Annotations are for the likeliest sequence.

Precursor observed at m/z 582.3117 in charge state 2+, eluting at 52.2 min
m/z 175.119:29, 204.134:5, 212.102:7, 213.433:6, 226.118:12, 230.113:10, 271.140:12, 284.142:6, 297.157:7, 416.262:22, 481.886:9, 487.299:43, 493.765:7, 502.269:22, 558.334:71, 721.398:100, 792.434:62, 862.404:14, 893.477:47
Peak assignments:
y1	175.119
internal QT-H2O	212.102
internal QT	230.113
b3	271.140
y4	416.262
y5	487.299
y10-H2O^2	502.269
y6	558.334
y7	721.398
y8	792.434
y9	893.477
Likeliest peptide: AAQTAYAAAAVR
Match probability: 99%
Runners-up: none close
Modifications: none | Calculated mass: 1162.6095 Da | Precursor mass error: -0.5 ppm | Explained intensity: 86% | Bonds covered: 7 of 11 | Observed mass: 1162.609 Da

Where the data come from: The sample under study is from Pseudomonas aeruginosa PAO1. Experimental condition: material: cells; medium: M9 minimal medium; time: 16 h (mid-log phase). Cleaved with trypsin. Measurements were performed with Q Exactive as the instrument.